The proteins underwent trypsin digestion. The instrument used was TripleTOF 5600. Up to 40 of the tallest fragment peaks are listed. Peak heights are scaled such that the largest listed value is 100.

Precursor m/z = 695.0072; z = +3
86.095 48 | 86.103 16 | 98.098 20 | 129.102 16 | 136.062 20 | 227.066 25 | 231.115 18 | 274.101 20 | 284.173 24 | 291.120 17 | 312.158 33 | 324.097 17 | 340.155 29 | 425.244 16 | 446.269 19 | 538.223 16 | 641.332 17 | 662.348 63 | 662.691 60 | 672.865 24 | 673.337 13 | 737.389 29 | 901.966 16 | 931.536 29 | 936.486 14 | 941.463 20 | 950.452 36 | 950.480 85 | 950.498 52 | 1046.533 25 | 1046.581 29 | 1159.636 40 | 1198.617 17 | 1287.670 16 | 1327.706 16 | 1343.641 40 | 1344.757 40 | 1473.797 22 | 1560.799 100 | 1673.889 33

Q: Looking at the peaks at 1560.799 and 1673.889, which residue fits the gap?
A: The residue mass of leucine or isoleucine (L/I) is 113.084, which matches the gap of 113.090.

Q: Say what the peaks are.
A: 446.27 y4, 931.54 y8, 1046.53 y9 +D, 1159.64 y10 +I, 672.87 y12(2+) +GQ, 737.39 y13(2+) +E, 1560.80 y14 +S, 1673.89 y15 +L, 901.97 y16(2+) +E, 129.10 y1-H2O, 1327.71 y12-NH3, 936.49 y17-H3PO4(2+), 312.16 b3-H3PO4, 425.24 b4-H3PO4, 641.33 b6-H3PO4, 662.35 prec-H3PO4(3+), 86.10 imm. L/I

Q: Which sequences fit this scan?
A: IS(+79.97)ELSEGQIDTLRDEVAK
Chance of being right: 0.99

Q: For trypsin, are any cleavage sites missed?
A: 1; cleavage was missed after R13.

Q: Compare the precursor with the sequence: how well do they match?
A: From the calculated m/z, 695.0033, an error of +5.6 ppm follows.

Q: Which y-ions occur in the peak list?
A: y4, y8, y9, y10, y12, y13, y14, y15 and y16.

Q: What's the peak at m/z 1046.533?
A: The ion at m/z 1046.533 is y9, corresponding to the last 9 residues (DTLRDEVAK), charge 1+.